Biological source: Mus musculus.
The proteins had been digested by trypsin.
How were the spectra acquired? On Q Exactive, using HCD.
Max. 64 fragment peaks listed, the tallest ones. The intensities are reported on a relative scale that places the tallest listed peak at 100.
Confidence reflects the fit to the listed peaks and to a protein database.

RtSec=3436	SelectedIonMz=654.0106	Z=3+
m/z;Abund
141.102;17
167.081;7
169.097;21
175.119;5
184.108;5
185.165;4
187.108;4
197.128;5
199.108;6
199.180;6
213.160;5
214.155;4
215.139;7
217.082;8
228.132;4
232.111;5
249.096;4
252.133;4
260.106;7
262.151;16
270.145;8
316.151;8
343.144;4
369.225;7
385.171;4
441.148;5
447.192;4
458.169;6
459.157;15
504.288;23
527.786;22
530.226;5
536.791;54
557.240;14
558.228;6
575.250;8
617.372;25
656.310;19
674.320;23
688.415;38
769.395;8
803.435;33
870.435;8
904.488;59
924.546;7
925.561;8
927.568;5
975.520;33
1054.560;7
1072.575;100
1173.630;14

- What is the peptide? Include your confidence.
  QMTDVVLTPATDALK[GG]SR
P(correct): 99%
Lower-ranked matches: -

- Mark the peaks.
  {"141.102": "internal PA-CO", "169.097": "internal PA", "175.119": "y1", "185.165": "internal VL-CO", "197.128": "internal LT-H2O", "199.108": "internal TP", "213.160": "internal VL", "215.139": "internal LT", "217.082": "internal TD", "232.111": "a2", "252.133": "internal TPA-H2O", "260.106": "b2", "262.151": "y2", "270.145": "internal TPA", "316.151": "internal TDV", "343.144": "b3-H2O", "385.171": "internal PATD", "447.192": "internal MTDV", "458.169": "b4-H2O", "459.157": "b4-NH3", "504.288": "y3", "527.786": "y9-H2O 2+", "536.791": "y9 2+", "557.240": "b5-H2O", "558.228": "b5-NH3", "575.250": "b5", "617.372": "y4", "656.310": "b6-H2O", "674.320": "b6", "688.415": "y5", "769.395": "b7-H2O", "803.435": "y6", "870.435": "b8-H2O", "904.488": "y7", "975.520": "y8", "1054.560": "y9-H2O", "1072.575": "y9", "1173.630": "y10"}

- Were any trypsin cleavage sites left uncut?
  No missed sites.